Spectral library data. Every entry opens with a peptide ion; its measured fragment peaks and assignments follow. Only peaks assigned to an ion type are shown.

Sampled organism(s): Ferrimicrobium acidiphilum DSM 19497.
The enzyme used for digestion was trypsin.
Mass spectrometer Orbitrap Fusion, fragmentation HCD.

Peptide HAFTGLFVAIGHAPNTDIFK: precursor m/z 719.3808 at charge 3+
181.11	33	a2
209.10	70	b2
294.18	31	y2
713.38	31	prec-H2O+++
774.39	48	b7
834.44	85	y7
873.48	38	b8
875.44	33	b17++
900.99	26	y17++
901.49	34	y17++ iso1
905.47	34	y8
931.98	47	b18++
944.50	38	b9
974.52	100	y18++
1010.04	49	y19++
1099.57	36	y10
1114.60	36	b11
1283.66	27	y12
P(correct): 0.99

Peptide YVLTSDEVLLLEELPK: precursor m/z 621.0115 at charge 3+
199.18	13	LL-CO internal
215.14	6	LT internal
227.18	9	LL internal
235.14	26	a2
244.17	42	y2
263.14	17	b2
357.25	10	y3
372.18	7	LEE internal
376.22	7	b3
421.25	6	y7++
477.27	8	b4
477.80	7	y8++
485.26	8	LLEE internal
486.29	16	y4
615.34	58	y5
728.42	100	y6
790.37	12	b7-H2O
808.37	35	b7
841.51	77	y7
889.43	16	b8-H2O
907.44	37	b8
954.59	54	y8
1002.52	8	b9-H2O
1020.53	27	b9
1133.61	10	b10
P(correct): 0.99